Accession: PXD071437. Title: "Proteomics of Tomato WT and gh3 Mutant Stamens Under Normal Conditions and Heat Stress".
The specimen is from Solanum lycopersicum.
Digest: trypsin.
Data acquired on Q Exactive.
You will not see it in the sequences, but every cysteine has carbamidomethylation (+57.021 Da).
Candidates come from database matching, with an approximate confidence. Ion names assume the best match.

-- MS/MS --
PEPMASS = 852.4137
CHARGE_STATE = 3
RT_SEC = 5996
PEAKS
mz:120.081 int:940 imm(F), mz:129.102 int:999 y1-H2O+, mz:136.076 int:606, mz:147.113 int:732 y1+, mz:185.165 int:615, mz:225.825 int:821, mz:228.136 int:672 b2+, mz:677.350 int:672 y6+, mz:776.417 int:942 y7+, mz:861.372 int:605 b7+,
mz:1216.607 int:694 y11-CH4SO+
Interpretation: INEFNNEITTVM[+15.9949]EDLVNSTDLK
Estimated confidence: 60%
Also possible: anything else - 40%
Measured neutral mass: 2554.219 Da